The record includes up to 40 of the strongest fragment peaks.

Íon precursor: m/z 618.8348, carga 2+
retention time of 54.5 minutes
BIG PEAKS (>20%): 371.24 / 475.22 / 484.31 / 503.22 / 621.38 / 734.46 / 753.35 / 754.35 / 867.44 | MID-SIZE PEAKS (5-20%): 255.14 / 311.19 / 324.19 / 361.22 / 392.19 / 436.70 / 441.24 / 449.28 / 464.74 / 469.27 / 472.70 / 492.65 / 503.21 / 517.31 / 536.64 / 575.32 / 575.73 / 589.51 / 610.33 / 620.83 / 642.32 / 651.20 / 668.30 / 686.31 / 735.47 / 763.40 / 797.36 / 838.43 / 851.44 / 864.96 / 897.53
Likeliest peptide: [Glu->pyro-Glu]-ELDYIHIVPR (prob. 0.65)
Observed mass: 1235.655 Da
Fragment ions:
| m/z | ion |
|---|---|
| 371.24 | y3 |
| 484.31 | y4 |
| 621.38 | y5 |
| 311.19 | y5++ |
| 734.46 | y6 |
| 897.53 | y7 |
| 503.22 | b4 |
| 753.35 | b6 |
| 255.14 | y2-NH3 |
| 475.22 | a4 |
| 610.33 | precursor-NH3++ |

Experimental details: The sample: organism: Macaca fascicularis; material: sperm. Peptides were produced with trypsin as the protease. The instrument in this experiment was timsTOF Pro.